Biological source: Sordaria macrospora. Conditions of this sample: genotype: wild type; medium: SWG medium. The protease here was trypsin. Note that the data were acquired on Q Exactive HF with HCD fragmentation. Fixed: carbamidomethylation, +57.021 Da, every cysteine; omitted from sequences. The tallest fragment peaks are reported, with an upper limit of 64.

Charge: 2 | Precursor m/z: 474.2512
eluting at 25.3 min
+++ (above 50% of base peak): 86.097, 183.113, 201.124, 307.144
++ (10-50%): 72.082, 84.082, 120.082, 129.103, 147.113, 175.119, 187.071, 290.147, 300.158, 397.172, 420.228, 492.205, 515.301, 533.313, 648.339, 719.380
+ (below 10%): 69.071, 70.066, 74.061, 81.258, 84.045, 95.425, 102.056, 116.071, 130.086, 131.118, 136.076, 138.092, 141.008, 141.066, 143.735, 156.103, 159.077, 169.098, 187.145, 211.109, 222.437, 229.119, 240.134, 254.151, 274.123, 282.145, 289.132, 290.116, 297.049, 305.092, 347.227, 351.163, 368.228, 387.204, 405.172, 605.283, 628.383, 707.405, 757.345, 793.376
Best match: EVADLICK
Probability: 0.99
Modified residues: only the fixed ones; Error: +8.9 ppm; Explained intensity: 64%; Protein's organism: Sordaria macrospora; Precursor neutral mass: 946.488 Da; Order not shown by the fragments: E1-V2
Fragment ions: 147.11 (y1 +K), 307.14 (y2 +C), 420.23 (y3 +I), 533.31 (y4 +L), 648.34 (y5 +D), 719.38 (y6 +A), 229.12 (b2 +EV), 300.16 (b3 +A), 129.10 (y1-H2O), 130.09 (y1-NH3), 289.13 (y2-H2O), 290.12 (y2-NH3), 515.30 (y4-H2O), 211.11 (b2-H2O), 282.15 (b3-H2O), 397.17 (b4-H2O), 102.06 (a1), 201.12 (a2), 159.08 (int(AD-CO)), 187.07 (int(AD)), 274.12 (int(IC)), 387.20 (int(LIC)), 72.08 (imm(V)), 84.05 (imm(E-H2O)), 84.08 (imm(K-NH3)), 86.10 (imm(L/I))